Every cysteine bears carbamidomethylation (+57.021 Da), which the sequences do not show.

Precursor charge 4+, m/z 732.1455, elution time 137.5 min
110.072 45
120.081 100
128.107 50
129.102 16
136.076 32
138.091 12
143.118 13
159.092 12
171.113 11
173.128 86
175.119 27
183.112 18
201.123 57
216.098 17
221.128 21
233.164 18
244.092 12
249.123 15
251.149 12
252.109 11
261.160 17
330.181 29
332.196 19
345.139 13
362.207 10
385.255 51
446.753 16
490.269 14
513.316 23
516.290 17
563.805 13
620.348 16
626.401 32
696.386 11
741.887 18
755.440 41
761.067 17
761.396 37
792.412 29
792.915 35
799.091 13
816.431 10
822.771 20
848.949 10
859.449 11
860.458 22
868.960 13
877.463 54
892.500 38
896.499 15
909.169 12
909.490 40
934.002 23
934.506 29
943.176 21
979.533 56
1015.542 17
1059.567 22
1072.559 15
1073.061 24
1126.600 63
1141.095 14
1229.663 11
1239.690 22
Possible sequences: {"VTFLALHNYLGLTNELFSHEIQPLR": "99%"}
Theoretical neutral mass: 2924.5549 Da; Intensity explained: 83%; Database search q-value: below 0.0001; Protein match: Patatin-like phospholipase domain-containing protein 6 (Pnpla6, Q3TRM4); Observed mass: 2924.553 Da
Peaks accounted for:
175.12: y1+
385.26: y3+
513.32: y4+
626.40: y5+
755.44: y6+
892.50: y7+
446.75: y7++
979.53: y8+
490.27: y8++
1126.60: y9+
563.81: y9++
1239.69: y10+
620.35: y10++
741.89: y12++
792.41: y13++
848.95: y14++
877.46: y15++
934.00: y16++
1015.54: y17++
1072.56: y18++
1141.10: y19++
761.07: y19+++
201.12: b2+
896.50: b8+
1059.57: b9+
1229.66: b11+
868.96: y15-NH3++
183.11: b2-H2O+
330.18: b3-H2O+
173.13: a2+
143.12: int(LG-CO)
171.11: int(LG)
216.10: int(TN)
221.13: int(TF-CO)
233.16: int(FL-CO)
244.09: int(NE)
249.12: int(TF)
251.15: int(LH)
252.11: int(HN)
261.16: int(FL)
332.20: int(FLA)
345.14: int(TNE)
362.21: int(TFL)
110.07: immonium H
120.08: immonium F
136.08: immonium Y
761.40: y19+++ iso1
792.92: y13++ iso1
934.51: y16++ iso1
1073.06: y18++ iso1

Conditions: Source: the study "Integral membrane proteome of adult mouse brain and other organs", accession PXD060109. Taxonomy: Mus musculus. Experimental condition: genotype: wild type; material: kidney; extract: integral membrane fraction (carbonate-extracted); time: adult. The protease used was trypsin.